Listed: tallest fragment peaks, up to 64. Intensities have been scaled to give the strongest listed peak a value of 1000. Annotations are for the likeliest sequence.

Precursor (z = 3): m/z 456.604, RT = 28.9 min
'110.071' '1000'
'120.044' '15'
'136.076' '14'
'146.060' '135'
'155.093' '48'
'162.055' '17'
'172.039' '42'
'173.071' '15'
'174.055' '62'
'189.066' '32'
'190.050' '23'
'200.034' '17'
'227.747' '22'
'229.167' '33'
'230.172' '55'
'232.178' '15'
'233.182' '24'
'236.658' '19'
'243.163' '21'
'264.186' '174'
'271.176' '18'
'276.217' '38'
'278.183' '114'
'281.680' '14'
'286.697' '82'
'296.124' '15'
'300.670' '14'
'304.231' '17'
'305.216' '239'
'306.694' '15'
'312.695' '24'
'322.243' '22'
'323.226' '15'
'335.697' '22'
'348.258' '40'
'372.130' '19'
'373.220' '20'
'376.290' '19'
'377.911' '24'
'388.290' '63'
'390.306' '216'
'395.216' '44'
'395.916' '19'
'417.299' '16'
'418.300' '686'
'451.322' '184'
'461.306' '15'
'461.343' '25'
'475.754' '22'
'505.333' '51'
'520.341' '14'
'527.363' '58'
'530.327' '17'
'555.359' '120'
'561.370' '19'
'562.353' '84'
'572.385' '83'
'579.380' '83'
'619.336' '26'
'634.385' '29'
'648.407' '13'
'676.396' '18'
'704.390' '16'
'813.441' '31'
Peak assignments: [(451.322, "y1 +K(tmtpro)"), (813.441, "y5"), (475.754, "y6^2+ +H"), (418.300, "b1 +(tmtpro)-L"), (555.359, "b2 +H"), (278.183, "b2^2+"), (306.694, "b3^2+ +G"), (520.341, "y2-H2O"), (390.306, "a1"), (527.363, "a2"), (110.071, "imm. H"), (305.216, "cleaved tag")]
Suggested sequence: (tmtpro)-LHGMSSK(tmtpro) (75%); alternatively other (25%)
Measured neutral mass: 1366.790 Da

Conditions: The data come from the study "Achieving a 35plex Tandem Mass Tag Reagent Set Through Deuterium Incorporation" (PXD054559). The sample was sourced from Homo sapiens. Sample conditions: material: cells. For digestion, trypsin was used. How were the ions fragmented? By HCD.